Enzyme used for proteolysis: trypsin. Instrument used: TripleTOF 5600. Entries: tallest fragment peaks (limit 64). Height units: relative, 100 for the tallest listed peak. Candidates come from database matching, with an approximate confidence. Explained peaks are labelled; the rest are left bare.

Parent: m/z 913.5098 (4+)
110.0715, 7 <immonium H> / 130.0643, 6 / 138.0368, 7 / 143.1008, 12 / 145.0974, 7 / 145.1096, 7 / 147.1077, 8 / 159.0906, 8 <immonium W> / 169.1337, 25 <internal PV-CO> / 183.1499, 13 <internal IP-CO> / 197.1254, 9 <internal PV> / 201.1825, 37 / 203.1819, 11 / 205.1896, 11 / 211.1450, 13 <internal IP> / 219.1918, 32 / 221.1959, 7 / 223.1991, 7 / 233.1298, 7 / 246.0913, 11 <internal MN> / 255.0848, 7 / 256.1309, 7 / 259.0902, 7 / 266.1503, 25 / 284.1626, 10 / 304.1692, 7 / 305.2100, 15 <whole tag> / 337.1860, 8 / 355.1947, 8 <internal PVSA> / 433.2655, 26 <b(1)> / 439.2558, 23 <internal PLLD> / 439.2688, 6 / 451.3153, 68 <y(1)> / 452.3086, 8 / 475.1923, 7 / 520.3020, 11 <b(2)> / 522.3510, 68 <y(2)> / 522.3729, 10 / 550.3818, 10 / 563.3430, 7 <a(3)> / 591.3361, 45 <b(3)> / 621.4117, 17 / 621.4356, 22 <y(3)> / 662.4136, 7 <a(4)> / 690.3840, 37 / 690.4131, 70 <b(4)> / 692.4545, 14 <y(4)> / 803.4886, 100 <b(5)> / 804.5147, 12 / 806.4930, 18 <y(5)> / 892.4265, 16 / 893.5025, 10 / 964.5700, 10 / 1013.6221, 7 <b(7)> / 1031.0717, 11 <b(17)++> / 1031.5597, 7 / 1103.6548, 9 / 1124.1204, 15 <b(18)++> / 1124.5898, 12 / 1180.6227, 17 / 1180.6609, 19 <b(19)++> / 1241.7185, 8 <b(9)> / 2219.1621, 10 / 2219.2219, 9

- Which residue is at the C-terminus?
  It is lysine (K).

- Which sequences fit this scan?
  {"(itraq8)-QSAVIPLLDLAQQQHGGWLPVSAMNAVAK(itraq8)": "confident"}